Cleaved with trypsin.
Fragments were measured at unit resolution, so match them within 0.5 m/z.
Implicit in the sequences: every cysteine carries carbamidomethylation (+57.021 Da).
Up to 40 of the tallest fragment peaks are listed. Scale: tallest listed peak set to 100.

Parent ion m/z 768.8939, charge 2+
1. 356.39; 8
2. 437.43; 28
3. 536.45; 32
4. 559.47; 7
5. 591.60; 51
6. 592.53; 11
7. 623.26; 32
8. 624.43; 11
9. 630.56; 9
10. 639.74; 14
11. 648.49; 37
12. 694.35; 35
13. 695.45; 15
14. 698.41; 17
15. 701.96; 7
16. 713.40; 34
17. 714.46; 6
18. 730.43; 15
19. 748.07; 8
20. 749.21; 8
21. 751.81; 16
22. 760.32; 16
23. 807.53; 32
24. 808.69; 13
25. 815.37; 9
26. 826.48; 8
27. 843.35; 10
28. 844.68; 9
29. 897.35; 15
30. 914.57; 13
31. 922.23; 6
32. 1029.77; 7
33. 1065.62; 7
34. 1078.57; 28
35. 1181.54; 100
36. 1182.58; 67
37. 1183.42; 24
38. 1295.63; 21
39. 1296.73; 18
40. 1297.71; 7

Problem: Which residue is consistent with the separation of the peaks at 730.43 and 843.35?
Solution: Observed 112.92, residue mass 113.08, matched to leucine or isoleucine (L/I).

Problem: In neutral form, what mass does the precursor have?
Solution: 1535.773 Da [(m/z − 1.00728) × 2].

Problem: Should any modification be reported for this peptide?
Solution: Modifications to report: none.

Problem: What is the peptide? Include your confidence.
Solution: AAVNPNYLASVFDR 0.99

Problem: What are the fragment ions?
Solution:
437.43  y3
536.45  y4
623.26  y5
694.35  y6
807.53  y7
1181.54  y10
591.60  y10(2+)
1295.63  y11
648.49  y11(2+)
356.39  b4
730.43  b7
843.35  b8
914.57  b9
713.40  b7-NH3
826.48  b8-NH3
624.43  y5+i
695.45  y6+i
714.46  b7-NH3+i
808.69  y7+i
1182.58  y10+i
1296.73  y11+i